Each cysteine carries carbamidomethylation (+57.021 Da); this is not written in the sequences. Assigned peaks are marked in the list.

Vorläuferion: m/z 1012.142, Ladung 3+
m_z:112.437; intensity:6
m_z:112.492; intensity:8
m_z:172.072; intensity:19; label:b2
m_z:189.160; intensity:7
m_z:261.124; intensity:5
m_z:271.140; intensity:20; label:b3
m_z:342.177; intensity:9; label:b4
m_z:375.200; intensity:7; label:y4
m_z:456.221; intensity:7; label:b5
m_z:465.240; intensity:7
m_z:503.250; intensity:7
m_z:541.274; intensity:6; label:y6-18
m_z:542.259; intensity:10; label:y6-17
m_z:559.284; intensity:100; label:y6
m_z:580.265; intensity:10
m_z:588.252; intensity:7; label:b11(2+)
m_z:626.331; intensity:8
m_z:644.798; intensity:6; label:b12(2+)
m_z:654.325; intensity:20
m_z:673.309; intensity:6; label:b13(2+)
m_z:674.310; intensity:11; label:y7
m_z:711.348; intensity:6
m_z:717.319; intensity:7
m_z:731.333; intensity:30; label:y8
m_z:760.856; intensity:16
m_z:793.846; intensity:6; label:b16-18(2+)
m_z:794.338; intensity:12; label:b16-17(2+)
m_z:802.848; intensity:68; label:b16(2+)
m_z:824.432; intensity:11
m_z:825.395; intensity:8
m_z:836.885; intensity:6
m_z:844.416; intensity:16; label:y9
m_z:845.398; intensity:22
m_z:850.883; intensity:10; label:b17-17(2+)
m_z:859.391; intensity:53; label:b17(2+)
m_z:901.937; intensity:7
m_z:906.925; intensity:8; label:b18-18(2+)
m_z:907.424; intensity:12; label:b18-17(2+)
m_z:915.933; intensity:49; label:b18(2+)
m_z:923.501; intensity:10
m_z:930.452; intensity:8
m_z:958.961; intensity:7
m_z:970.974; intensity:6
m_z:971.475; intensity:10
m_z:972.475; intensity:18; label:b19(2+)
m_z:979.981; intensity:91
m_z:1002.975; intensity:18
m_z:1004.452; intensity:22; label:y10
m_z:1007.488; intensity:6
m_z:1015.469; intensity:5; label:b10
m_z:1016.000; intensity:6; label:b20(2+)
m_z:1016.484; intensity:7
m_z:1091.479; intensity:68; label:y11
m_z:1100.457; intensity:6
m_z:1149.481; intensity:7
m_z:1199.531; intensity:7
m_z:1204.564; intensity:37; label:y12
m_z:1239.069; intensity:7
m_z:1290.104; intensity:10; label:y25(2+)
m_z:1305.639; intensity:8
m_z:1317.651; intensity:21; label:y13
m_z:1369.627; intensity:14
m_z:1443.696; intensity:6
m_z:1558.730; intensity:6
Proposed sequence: GNVANPHTSHCLGSGDILISCLGDPSGNGK (0.99)
Molecular formula: C124H200N40O45S2
Monoisotopic mass: 3033.4033 Da
Backbone bonds with an ion: 18 of 29
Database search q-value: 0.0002
Protein: Methanethiol oxidase (SELENBP1, A0A8V1ABZ5)
Protein positions: 113-142
Organism: Gallus gallus

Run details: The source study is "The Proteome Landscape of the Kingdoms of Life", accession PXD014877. Sample conditions: organism: Gallus gallus; fraction: high-pH fraction 7. Proteins were subjected to digestion with trypsin. Instrument: Q Exactive, HCD.